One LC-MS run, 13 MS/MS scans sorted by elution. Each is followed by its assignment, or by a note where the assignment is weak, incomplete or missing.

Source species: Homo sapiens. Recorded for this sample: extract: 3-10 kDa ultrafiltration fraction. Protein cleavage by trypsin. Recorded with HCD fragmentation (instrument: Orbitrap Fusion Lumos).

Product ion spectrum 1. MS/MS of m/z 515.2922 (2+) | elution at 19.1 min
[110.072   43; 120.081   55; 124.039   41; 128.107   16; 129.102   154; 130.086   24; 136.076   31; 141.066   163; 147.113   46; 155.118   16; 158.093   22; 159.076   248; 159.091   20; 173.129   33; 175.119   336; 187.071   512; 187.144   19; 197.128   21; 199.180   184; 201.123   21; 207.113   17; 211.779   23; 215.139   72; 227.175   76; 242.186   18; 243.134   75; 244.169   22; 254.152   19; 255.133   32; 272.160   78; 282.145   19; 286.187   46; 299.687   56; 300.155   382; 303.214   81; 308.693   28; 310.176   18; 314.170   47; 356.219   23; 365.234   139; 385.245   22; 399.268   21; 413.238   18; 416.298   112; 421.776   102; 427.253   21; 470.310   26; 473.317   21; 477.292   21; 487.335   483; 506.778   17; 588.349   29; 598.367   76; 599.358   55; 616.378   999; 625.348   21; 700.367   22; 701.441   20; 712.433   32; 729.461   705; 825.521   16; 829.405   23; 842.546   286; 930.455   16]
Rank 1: NWIEALRK
Estimated confidence: high
Next best: none close
Matched peaks: 147.113 -> y1 | 303.214 -> y2 | 416.298 -> y3 | 487.335 -> y4 | 244.169 -> y4++ | 616.378 -> y5 | 308.693 -> y5++ | 729.461 -> y6 | 365.234 -> y6++ | 129.102 -> y1-H2O | 130.086 -> y1-NH3 | 286.187 -> y2-NH3 | 399.268 -> y3-NH3 | 470.310 -> y4-NH3 | 598.367 -> y5-H2O | 299.687 -> y5-H2O++ | 712.433 -> y6-NH3 | 506.778 -> precursor-NH3++ | 215.139 -> IE-CO internal | 243.134 -> IE internal | 314.170 -> IEA internal | 427.253 -> IEAL internal | 159.091 -> immonium W

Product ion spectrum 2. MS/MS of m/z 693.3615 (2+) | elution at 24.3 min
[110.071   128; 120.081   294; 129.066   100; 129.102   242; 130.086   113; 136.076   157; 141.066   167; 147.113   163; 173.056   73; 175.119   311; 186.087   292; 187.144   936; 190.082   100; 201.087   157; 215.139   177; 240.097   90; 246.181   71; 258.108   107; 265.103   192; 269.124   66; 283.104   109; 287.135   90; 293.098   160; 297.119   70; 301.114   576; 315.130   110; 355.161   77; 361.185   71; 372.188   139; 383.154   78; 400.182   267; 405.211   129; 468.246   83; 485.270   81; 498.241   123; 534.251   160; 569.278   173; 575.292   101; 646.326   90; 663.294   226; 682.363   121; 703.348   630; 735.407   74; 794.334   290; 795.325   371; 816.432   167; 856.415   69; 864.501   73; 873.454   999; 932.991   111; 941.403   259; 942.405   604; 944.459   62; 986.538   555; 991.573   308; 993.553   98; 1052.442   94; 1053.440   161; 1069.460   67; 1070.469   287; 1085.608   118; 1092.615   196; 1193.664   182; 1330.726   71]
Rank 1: N(+0.98)GQVIGIGAGQQSR
Estimated confidence: very high
Next best: none close
Matched peaks: 175.119 -> y1 | 575.292 -> y5 | 646.326 -> y6 | 703.348 -> y7 | 816.432 -> y8 | 873.454 -> y9 | 986.538 -> y10 | 1085.608 -> y11 | 173.056 -> b2 | 301.114 -> b3 | 400.182 -> b4 | 283.104 -> b3-H2O | 383.154 -> b4-NH3 | 372.188 -> a4 | 186.087 -> GAG internal

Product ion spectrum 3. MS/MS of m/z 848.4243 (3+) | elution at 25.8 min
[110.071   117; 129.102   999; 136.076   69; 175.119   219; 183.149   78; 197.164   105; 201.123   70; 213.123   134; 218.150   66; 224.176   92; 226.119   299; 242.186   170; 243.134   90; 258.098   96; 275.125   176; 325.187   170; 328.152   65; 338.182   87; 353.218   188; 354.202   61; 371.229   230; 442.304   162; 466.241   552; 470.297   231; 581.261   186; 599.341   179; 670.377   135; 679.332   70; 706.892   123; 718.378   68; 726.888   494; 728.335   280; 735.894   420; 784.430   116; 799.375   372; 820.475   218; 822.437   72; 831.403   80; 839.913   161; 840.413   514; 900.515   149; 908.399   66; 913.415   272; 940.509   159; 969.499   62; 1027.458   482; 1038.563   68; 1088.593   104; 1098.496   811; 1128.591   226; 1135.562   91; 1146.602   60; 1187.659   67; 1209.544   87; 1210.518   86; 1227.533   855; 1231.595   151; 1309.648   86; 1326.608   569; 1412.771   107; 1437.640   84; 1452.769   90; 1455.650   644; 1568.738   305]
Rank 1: HHAAYVN(+0.98)NLNVTEEKYQEALAK
Estimated confidence: low
Next best: HHAAYVNN(+0.98)LNVTEEKYQEALAK (very low)
The doubt is over which residue is modified.
Matched peaks, assuming the first: 218.150 -> y2 | 822.437 -> y7 | 275.125 -> b2 | 679.332 -> b6 | 908.399 -> b8 | 129.102 -> y1-H2O | 201.123 -> y2-NH3 | 328.152 -> b3-H2O | 1098.496 -> b19-NH3++ | 110.071 -> immonium H | 136.076 -> immonium Y

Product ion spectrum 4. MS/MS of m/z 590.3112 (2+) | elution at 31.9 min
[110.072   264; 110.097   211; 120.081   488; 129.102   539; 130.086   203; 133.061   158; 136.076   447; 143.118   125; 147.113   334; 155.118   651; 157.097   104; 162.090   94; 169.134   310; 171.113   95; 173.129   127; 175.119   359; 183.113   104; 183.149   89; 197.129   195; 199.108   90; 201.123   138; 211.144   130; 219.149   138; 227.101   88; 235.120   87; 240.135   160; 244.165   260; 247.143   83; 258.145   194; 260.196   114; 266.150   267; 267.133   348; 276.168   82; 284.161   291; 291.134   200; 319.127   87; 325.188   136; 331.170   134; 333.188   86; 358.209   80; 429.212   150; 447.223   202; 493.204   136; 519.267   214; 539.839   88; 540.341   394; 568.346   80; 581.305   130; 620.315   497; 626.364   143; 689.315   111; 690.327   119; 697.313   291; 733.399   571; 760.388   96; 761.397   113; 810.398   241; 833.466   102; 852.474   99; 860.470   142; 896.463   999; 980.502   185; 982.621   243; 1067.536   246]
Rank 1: (+26.02)-EKYLTWASR
Estimated confidence: moderate
Next best: none close
Matched peaks: 175.119 -> y1 | 333.188 -> y3 | 519.267 -> y4 | 620.315 -> y5 | 733.399 -> y6 | 896.463 -> y7 | 284.161 -> b2 | 447.223 -> b3 | 266.150 -> b2-H2O | 267.133 -> b2-NH3 | 429.212 -> b3-H2O | 581.305 -> precursor-H2O++ | 136.076 -> immonium Y

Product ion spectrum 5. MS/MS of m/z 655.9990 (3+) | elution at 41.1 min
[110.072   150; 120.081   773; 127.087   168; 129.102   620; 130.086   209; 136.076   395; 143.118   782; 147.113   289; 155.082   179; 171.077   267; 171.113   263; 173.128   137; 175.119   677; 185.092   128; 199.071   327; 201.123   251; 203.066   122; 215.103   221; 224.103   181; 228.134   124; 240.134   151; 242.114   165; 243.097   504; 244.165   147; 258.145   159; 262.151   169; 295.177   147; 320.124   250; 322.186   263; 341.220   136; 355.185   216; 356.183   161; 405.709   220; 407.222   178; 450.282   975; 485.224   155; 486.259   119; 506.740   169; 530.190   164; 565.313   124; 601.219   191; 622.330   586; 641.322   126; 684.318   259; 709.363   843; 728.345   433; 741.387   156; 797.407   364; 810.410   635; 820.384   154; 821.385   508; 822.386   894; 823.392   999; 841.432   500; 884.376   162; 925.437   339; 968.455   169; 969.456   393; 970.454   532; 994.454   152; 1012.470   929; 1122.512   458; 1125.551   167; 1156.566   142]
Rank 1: (+26.02)-TDLEKDIISDTSGDFRK
Estimated confidence: high
Next best: none close
Matched peaks: 147.113 -> y1 | 450.282 -> y3 | 565.313 -> y4 | 622.330 -> y5 | 709.363 -> y6 | 355.185 -> y6++ | 810.410 -> y7 | 405.709 -> y7++ | 925.437 -> y8 | 1012.470 -> y9 | 506.740 -> y9++ | 1125.551 -> y10 | 741.387 -> y13++ | 243.097 -> b2 | 356.183 -> b3 | 485.224 -> b4 | 728.345 -> b6 | 841.432 -> b7 | 1156.566 -> b10 | 129.102 -> y1-H2O | 130.086 -> y1-NH3 | 994.454 -> y9-H2O | 215.103 -> a2 | 173.128 -> IS-CO internal | 201.123 -> IS internal | 203.066 -> SD internal | 240.134 -> EK-H2O internal | 258.145 -> EK internal | 320.124 -> GDF internal | 486.259 -> DLEK internal | 120.081 -> immonium F

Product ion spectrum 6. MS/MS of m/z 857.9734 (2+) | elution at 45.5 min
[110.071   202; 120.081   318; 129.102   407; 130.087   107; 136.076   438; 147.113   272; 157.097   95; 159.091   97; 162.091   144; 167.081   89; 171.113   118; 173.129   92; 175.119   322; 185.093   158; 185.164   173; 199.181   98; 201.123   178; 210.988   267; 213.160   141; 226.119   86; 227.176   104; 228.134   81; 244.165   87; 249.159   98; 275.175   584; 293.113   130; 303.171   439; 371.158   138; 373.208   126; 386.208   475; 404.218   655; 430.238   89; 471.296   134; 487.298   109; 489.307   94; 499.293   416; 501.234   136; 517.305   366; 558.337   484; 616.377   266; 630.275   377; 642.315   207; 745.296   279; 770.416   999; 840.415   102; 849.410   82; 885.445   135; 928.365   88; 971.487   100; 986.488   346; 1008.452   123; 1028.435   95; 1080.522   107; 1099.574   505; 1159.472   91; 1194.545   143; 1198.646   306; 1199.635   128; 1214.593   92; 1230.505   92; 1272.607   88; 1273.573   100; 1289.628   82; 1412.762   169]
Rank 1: (+26.02)-LYTLVLTDPDAPSRK
Estimated confidence: high
Next best: none close
Matched peaks: 147.113 -> y1 | 487.298 -> y4 | 558.337 -> y5 | 770.416 -> y7 | 885.445 -> y8 | 986.488 -> y9 | 1099.574 -> y10 | 1198.646 -> y11 | 1412.762 -> y13 | 303.171 -> b2 | 404.218 -> b3 | 517.305 -> b4 | 616.377 -> b5 | 129.102 -> y1-H2O | 130.087 -> y1-NH3 | 386.208 -> b3-H2O | 499.293 -> b4-H2O | 275.175 -> a2 | 489.307 -> a4 | 157.097 -> PS-CO internal | 167.081 -> PS-H2O internal | 185.093 -> PS internal | 185.164 -> LV-CO internal | 213.160 -> LV internal | 371.158 -> DAPS internal | 136.076 -> immonium Y

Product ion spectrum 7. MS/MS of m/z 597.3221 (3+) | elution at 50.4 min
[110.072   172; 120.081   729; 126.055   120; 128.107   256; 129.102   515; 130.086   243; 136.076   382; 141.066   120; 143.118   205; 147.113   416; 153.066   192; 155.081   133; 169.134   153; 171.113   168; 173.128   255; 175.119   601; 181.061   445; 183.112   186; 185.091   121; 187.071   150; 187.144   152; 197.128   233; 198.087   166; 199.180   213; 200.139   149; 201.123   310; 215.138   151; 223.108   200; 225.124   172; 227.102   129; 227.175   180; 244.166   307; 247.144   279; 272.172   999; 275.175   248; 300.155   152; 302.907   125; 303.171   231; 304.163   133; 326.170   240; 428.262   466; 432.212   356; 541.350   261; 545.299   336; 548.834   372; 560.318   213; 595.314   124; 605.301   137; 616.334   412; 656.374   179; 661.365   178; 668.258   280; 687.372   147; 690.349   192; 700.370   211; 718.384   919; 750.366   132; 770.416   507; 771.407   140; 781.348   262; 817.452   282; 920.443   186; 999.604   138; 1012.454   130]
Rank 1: (+26.02)-IYELAAGGTAVGTGLNTR
Estimated confidence: high
Next best: none close
Matched peaks: 175.119 -> y1 | 560.318 -> y5 | 661.365 -> y6 | 718.384 -> y7 | 817.452 -> y8 | 303.171 -> b2 | 432.212 -> b3 | 545.299 -> b4 | 616.334 -> b5 | 687.372 -> b6 | 700.370 -> y7-H2O | 275.175 -> a2 | 136.076 -> immonium Y

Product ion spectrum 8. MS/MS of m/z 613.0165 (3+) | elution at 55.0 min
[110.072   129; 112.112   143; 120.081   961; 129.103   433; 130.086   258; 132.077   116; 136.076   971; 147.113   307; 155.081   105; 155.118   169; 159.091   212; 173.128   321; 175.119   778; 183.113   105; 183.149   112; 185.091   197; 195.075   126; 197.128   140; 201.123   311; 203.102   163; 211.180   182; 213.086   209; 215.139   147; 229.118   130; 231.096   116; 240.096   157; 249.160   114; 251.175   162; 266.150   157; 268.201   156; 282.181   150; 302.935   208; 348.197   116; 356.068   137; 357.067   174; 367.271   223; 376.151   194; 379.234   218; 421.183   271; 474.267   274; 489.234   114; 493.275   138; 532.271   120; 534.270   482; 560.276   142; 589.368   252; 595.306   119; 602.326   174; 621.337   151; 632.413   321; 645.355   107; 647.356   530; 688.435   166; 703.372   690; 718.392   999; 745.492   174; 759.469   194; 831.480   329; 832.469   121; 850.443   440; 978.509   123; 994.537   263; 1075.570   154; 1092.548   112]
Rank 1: (+26.02)-LKVPPAINQFTQALDR
Estimated confidence: high
Next best: none close
Matched peaks: 175.119 -> y1 | 474.267 -> y4 | 602.326 -> y5 | 703.372 -> y6 | 850.443 -> y7 | 978.509 -> y8 | 1092.548 -> y9 | 268.201 -> b2 | 367.271 -> b3 | 632.413 -> b6 | 745.492 -> b7 | 251.175 -> b2-NH3 | 112.112 -> a1 | 266.150 -> PPA internal | 282.181 -> PAI internal | 379.234 -> PPAI internal | 493.275 -> PPAIN internal | 621.337 -> PPAINQ internal | 120.081 -> immonium F

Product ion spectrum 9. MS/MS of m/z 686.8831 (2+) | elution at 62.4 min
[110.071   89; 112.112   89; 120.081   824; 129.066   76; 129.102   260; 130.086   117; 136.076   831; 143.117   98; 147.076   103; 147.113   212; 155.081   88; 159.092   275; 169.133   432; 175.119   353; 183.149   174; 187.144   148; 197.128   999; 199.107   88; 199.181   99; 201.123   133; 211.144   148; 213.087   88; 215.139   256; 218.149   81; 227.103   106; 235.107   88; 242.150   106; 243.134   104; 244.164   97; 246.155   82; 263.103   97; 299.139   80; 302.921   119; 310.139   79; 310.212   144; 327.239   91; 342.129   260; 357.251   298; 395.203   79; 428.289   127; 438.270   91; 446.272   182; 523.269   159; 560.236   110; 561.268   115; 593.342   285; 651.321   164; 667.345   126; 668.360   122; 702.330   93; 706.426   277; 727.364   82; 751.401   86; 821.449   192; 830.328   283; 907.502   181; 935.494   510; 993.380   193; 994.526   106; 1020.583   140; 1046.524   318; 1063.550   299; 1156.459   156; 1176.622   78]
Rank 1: (+26.02)-LGLQNDLFSLAR
Estimated confidence: high
Next best: none close
Matched peaks: 175.119 -> y1 | 246.155 -> y2 | 446.272 -> y4 | 593.342 -> y5 | 706.426 -> y6 | 821.449 -> y7 | 935.494 -> y8 | 1063.550 -> y9 | 197.128 -> b2 | 310.212 -> b3 | 438.270 -> b4 | 667.345 -> b6 | 1046.524 -> y9-NH3 | 523.269 -> y9-H2O++ | 112.112 -> a1 | 169.133 -> a2 | 201.123 -> SL internal | 235.107 -> FS internal | 242.150 -> LQ internal | 120.081 -> immonium F

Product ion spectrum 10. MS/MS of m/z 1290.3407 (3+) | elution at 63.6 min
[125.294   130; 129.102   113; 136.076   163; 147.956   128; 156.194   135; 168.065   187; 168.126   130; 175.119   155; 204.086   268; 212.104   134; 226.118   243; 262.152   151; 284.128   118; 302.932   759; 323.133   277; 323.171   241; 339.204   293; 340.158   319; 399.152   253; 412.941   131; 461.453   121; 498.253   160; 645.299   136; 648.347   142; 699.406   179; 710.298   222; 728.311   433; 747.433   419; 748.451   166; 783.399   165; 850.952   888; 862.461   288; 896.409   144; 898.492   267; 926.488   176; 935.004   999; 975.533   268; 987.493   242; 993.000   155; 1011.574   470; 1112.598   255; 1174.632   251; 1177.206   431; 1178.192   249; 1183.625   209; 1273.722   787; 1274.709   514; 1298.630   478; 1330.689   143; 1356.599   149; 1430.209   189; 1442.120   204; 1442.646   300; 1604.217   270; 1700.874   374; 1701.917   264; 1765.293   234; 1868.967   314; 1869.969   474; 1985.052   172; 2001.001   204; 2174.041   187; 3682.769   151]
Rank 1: unassigned

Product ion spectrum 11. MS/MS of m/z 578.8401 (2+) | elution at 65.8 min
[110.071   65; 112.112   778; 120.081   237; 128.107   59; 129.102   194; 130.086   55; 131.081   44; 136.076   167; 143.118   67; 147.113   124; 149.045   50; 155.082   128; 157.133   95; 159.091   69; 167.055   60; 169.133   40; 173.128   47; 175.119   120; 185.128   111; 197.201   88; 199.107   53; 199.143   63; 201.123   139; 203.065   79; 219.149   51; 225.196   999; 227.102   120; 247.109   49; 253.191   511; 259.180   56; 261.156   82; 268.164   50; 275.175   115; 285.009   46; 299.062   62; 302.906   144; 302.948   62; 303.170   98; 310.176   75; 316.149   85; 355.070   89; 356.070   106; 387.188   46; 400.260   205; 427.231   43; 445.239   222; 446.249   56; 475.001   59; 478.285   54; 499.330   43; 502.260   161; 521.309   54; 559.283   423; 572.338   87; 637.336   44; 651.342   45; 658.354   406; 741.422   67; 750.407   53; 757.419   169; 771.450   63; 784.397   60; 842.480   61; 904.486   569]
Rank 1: (+26.02)-IIFVVGGPGSGK
Estimated confidence: moderate
Next best: none close
Matched peaks: 147.113 -> y1 | 445.239 -> y5 | 502.260 -> y6 | 559.283 -> y7 | 658.354 -> y8 | 757.419 -> y9 | 904.486 -> y10 | 253.191 -> b2 | 400.260 -> b3 | 499.330 -> b4 | 129.102 -> y1-H2O | 130.086 -> y1-NH3 | 427.231 -> y5-H2O | 112.112 -> a1 | 225.196 -> a2 | 155.082 -> GP internal | 199.143 -> VV internal | 120.081 -> immonium F

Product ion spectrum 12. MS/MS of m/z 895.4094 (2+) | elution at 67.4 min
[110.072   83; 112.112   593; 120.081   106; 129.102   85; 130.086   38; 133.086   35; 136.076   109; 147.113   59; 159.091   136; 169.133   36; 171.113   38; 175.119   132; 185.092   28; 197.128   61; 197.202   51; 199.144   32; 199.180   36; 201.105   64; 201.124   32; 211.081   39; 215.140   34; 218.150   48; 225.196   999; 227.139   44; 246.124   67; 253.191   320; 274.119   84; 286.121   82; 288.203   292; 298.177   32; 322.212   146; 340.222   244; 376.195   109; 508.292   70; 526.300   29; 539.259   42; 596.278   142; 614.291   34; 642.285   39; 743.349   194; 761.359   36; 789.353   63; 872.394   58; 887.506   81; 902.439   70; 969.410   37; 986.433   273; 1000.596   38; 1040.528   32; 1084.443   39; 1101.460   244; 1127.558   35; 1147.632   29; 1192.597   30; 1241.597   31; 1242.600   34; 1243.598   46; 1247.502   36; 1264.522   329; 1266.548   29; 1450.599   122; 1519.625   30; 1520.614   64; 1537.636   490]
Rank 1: (+26.02)-LISWYDNEFGYSNR
Estimated confidence: moderate
Next best: none close
Matched peaks: 175.119 -> y1 | 376.195 -> y3 | 539.259 -> y4 | 596.278 -> y5 | 743.349 -> y6 | 872.394 -> y7 | 986.433 -> y8 | 1101.460 -> y9 | 1264.522 -> y10 | 1450.599 -> y11 | 1537.636 -> y12 | 253.191 -> b2 | 340.222 -> b3 | 526.300 -> b4 | 969.410 -> y8-NH3 | 1084.443 -> y9-NH3 | 1247.502 -> y10-NH3 | 1519.625 -> y12-H2O | 1520.614 -> y12-NH3 | 322.212 -> b3-H2O | 508.292 -> b4-H2O | 112.112 -> a1 | 225.196 -> a2 | 201.124 -> IS internal | 246.124 -> SW-CO internal | 274.119 -> SW internal | 120.081 -> immonium F | 136.076 -> immonium Y | 159.091 -> immonium W

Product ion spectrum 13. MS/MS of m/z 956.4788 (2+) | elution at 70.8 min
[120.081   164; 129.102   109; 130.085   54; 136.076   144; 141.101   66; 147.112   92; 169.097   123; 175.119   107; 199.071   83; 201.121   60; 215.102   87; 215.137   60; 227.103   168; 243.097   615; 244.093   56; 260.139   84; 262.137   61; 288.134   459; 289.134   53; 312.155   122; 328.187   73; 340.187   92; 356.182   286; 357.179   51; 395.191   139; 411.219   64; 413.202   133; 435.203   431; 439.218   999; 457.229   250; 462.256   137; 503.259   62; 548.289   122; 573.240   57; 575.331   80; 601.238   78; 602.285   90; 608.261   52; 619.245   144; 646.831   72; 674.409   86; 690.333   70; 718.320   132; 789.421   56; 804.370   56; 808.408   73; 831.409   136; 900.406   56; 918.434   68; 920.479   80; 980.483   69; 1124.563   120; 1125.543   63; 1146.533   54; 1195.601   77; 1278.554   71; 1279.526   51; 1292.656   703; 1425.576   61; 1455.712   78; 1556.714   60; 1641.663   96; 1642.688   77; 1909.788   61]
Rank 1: (+26.02)-TDITYPAGFMDVISIDK
Estimated confidence: moderate
Next best: none close
Matched peaks: 147.112 -> y1 | 262.137 -> y2 | 462.256 -> y4 | 575.331 -> y5 | 674.409 -> y6 | 920.479 -> y8 | 1124.563 -> y10 | 1195.601 -> y11 | 1292.656 -> y12 | 646.831 -> y12++ | 1455.712 -> y13 | 243.097 -> b2 | 356.182 -> b3 | 457.229 -> b4 | 129.102 -> y1-H2O | 130.085 -> y1-NH3 | 439.218 -> b4-H2O | 602.285 -> b5-H2O | 215.102 -> a2 | 328.187 -> a3 | 141.101 -> PA-CO internal | 169.097 -> PA internal | 215.137 -> IT internal | 120.081 -> immonium F | 136.076 -> immonium Y